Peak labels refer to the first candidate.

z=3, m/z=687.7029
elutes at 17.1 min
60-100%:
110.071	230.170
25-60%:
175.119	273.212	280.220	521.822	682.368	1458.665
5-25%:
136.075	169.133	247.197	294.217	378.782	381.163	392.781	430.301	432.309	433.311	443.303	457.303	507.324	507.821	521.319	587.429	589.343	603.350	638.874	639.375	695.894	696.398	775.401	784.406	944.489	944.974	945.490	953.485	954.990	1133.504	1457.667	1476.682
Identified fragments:
- 110.071: Imm-H
- 136.075: Imm-Y
- 175.119: y1+
- 230.170: intact tag
- 294.217: b1++
- 521.319: b5++
- 587.429: b1+
- 775.401: b9++
- 1457.667: y12-NH3+
Candidate: [+229.1629]-K[+229.1629]PVEEYANC[+57.0215]H[+15.9949]LAR
Certainty: 0.25
Alternatives: [+229.1629]-K[+229.1629]P[+15.9949]VEEYANC[+57.0215]HLAR, probability 0.10; none of these, probability 0.65
Too few site-determining ions to place the modification firmly.
Precursor neutral mass: 2060.087 Da

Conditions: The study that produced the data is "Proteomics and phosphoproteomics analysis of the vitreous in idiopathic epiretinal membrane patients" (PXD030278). This one is from Homo sapiens. The study characterizes the vitreous proteome and phosphoproteome of patients with idiopathic epiretinal membrane, compared with patients with idiopathic macular hole as controls, to find fibrosis-related biomarkers and therapeutic targets. Samples were TMT-labelled and pooled, with parallel reaction monitoring used for verification. Recorded for this sample: material: vitreous humor. Digestion of the proteins employed trypsin. MS2 spectra: HCD, acquired on Orbitrap Exploris 480.